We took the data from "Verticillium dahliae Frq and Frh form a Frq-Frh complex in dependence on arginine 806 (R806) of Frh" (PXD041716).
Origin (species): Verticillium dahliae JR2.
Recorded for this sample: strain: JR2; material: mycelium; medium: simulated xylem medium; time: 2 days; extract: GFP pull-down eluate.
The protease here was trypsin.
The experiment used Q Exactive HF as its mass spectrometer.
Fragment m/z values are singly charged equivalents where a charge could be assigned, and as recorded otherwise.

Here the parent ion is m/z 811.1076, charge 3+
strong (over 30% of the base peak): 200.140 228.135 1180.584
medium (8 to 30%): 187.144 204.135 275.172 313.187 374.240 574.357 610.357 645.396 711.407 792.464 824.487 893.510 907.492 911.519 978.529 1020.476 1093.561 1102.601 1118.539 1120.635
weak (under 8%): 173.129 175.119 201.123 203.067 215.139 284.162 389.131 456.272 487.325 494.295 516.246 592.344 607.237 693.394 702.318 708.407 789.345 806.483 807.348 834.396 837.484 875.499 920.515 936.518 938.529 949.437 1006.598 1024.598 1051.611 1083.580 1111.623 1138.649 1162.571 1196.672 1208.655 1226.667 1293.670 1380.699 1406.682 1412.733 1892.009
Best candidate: (cam)-GLPSKPTVTLSLSDADFASLVAGK
Confidence: leaning
Identified fragments: 173.129 = internal TV-CO; 187.144 = internal TL-CO; 200.140 = a2; 201.123 = internal TV; 203.067 = internal SD; 204.135 = y2; 215.139 = internal TL; 228.135 = b2; 275.172 = y3; 313.187 = internal PSK; 374.240 = y4; 389.131 = internal SDAD; 487.325 = y5; 574.357 = y6; 610.357 = internal PSKPTV; 645.396 = y7; 792.464 = y8; 837.484 = b8; 907.492 = y9; 920.515 = b9-H2O; 938.529 = b9; 978.529 = y10; 1051.611 = b10; 1093.561 = y11; 1102.601 = y22^2; 1120.635 = b11-H2O; 1138.649 = b11; 1162.571 = y12-H2O; 1180.584 = y12; 1293.670 = y13; 1380.699 = y14; 1892.009 = y19